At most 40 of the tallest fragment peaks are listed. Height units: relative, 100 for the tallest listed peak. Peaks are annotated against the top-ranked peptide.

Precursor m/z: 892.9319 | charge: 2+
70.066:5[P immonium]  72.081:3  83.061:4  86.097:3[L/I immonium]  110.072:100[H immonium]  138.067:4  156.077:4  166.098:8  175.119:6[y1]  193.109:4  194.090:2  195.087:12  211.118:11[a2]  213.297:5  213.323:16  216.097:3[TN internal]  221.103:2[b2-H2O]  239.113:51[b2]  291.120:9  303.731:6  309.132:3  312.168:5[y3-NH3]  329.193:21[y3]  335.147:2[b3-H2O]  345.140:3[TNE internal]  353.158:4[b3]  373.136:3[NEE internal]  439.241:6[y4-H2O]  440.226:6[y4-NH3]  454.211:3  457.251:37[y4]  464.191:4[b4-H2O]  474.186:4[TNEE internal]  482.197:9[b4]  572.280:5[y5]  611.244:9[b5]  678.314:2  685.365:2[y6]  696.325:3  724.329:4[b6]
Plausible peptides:
1) HTNEEIQTFIDQPGR, firm
Modifications: none
Theoretical neutral mass: 1783.8489 Da
Error: +0.2 ppm
Bond coverage: 10 of 14
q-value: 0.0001
Protein: Thiol-disulfide isomerase or thioredoxin (TrxA) (R53137_KAKDMLNK_00766, A0ABN9YR86)
Taxon: Fructobacillus tropaeoli
Neutral mass: 1783.849 Da

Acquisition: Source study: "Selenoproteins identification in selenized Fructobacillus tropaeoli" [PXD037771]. This one is from Fructobacillus tropaeoli. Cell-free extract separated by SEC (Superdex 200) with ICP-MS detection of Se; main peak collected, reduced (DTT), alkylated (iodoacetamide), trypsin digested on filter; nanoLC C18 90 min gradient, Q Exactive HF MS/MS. Proteolysis was carried out with trypsin. Fragment spectra were generated by HCD and measured on Q Exactive HF.